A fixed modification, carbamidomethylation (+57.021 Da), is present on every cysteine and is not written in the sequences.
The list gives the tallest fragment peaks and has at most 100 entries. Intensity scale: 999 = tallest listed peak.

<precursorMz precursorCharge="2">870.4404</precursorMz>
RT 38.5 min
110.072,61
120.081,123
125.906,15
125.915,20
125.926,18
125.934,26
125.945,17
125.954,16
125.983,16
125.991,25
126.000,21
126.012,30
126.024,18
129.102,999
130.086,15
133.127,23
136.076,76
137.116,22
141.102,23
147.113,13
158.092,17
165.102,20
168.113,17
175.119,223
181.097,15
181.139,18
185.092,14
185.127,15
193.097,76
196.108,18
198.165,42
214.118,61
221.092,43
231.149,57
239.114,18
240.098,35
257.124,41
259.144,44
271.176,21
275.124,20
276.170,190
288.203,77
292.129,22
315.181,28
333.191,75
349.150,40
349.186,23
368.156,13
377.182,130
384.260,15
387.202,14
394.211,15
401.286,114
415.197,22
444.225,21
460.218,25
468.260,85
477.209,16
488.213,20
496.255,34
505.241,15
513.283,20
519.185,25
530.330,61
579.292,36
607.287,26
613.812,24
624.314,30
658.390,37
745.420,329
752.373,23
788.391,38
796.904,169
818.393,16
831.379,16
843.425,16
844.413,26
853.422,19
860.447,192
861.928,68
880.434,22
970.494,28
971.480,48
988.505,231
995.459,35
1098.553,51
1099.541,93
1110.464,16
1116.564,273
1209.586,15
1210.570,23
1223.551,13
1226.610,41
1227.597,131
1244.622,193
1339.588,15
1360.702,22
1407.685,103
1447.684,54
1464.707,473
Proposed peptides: {"FKGYQQQDSQELLR": "firm"}
Molecular formula: C76H118N22O25
Mass error: +1.4 ppm
Share of listed intensity explained: 65%
Protein match: Ubiquitin carboxyl-terminal hydrolase 16 (USP16, Q9Y5T5)
Protein positions: 292-305
Explained peaks: y1 175.119; y2 288.203; y3 401.286; y4 530.330; y5 658.390; y6 745.420; y7 860.447; y8 988.505; y9 1116.564; y10 1244.622; y11 1407.685; y12 1464.707; y13^2 796.904; b2 276.170; b3 333.191; b4 496.255; b5 624.314; b6 752.373; b7 880.434; b8 995.459; b11 1339.588; y1-NH3 158.092; y2-NH3 271.176; y3-NH3 384.260; y7-NH3 843.425; y8-H2O 970.494; y8-NH3 971.480; y9-H2O 1098.553; y9-NH3 1099.541; y10-H2O 1226.610; y10-NH3 1227.597; y10-H2O^2 613.812; y12-NH3 1447.684; y13-NH3^2 788.391; b2-NH3 259.144; b3-H2O 315.181; b5-NH3 607.287; a4 468.260; p-NH3^2 861.928; int GY-CO 193.097; int GY 221.092; int QQ 257.124; int YQ 292.129; int GYQ 349.150; int KGY 349.186; int GYQQ 477.209; imm(F) 120.081; imm(Y) 136.076

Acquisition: The sample is from Homo sapiens. Experimental condition: strain: DG75; material: Burkitt lymphoma cells; extract: phosphotyrosine enrichment; method: Q Exactive LC-MS/MS. The proteins were cleaved with trypsin. Peptide fragmentation: HCD.